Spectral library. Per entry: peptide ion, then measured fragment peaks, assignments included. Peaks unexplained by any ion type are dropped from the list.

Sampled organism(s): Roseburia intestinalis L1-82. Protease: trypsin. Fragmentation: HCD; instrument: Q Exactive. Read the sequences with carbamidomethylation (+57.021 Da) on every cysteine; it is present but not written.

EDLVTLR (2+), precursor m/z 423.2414
72.081 80 V immonium
84.045 10 E-H2O immonium
86.097 100 L/I immonium
102.055 15 a1
158.092 5 y1-NH3
173.128 2 VT-CO internal
175.119 30 y1
183.113 2 VT-H2O internal
185.165 10 LV-CO internal
187.144 8 TL-CO internal
201.123 6 VT internal
213.160 3 LV internal
215.139 5 TL internal
217.082 7 a2
227.066 13 b2-H2O
245.077 16 b2
271.177 5 y2-NH3
288.203 11 y2
340.150 6 b3-H2O
358.160 2 b3
372.223 3 y3-NH3
389.250 78 y3
470.308 3 y4-H2O
488.319 44 y4
601.403 16 y5
716.430 3 y6
P(correct): 99%

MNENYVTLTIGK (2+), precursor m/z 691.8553
102.055 12 E immonium
104.053 100 M immonium
129.102 59 y1-H2O
130.086 14 y1-NH3
136.076 39 Y immonium
143.118 7 IG-CO internal
147.113 21 y1
171.113 9 IG internal
186.124 13 y2-H2O
187.144 11 TL-CO internal
197.128 8 TL-H2O internal
201.123 8 VT internal
204.134 62 y2
215.139 13 TL internal
216.098 12 NE-CO internal
218.095 8 a2
226.082 13 NE-H2O internal
229.064 21 b2-NH3
244.093 24 NE internal
246.090 47 b2
317.218 26 y3
358.106 11 b3-NH3
358.135 7 NEN internal
375.133 13 b3
418.265 30 y4
531.350 13 y5
632.397 40 y6
731.465 29 y7
894.528 17 y8
1008.573 15 y9
1137.614 9 y10
P(correct): 99%

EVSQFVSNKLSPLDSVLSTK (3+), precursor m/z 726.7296
198.087 13 SQ-H2O internal
201.123 100 a2
211.108 19 b2-H2O
216.098 47 SQ internal
229.118 28 b2
248.160 11 y2
298.140 19 b3-H2O
326.171 16 PLD internal
330.177 12 SNK internal
335.192 23 y3
363.166 20 SQF internal
426.198 21 b4-H2O
443.262 11 SNKL internal
448.277 24 y4
480.275 19 y9^2+
573.266 19 b5-H2O
634.376 20 y6
749.403 29 y7
794.451 8 y15^2+
862.488 12 y8
867.986 10 y16^2+
959.544 53 y9
975.534 14 y18^2+
1046.571 34 y10
1159.659 18 y11
P(correct): 99%

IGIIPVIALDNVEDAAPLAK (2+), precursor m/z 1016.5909
169.133 32 PV-CO internal
171.113 13 b2
183.149 8 IP-CO internal
197.128 48 PV internal
211.144 12 IP internal
218.150 13 y2
256.201 6 a3
282.181 11 APL internal
284.197 100 b3
310.212 35 IPV internal
369.286 22 a4
381.249 34 GIIP internal
397.281 10 b4
423.297 5 IIPV internal
428.286 63 y4
494.333 12 b5
499.324 15 y5
570.361 15 y6
593.402 11 b6
609.361 6 PVIALD internal
685.388 10 y7
814.429 17 y8
913.499 5 y9
1027.541 11 y10
1142.568 19 y11
1255.654 17 y12
1326.690 26 y13
1439.774 15 y14
1635.895 49 y16
P(correct): 99%

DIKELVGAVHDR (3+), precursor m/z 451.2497
110.071 31 H immonium
175.119 55 y1
201.123 100 a2
214.106 44 y3^2+
215.139 23 EL-CO internal
229.118 7 b2
240.134 13 KE-H2O internal
243.134 16 EL internal
258.145 7 KE internal
263.640 20 y4^2+
290.146 20 y2
299.158 11 y5^2+
327.669 23 y6^2+
371.228 12 IKE internal
375.212 14 y10^3+
377.203 12 y7^2+
427.204 65 y3
486.255 16 b4
489.261 8 y9-H2O^2+
498.265 7 y9^2+
526.273 24 y4
562.314 20 y10^2+
597.310 15 y5
599.339 12 b5
654.331 83 y6
753.399 23 y7
866.482 16 y8
995.528 7 y9
P(correct): 99%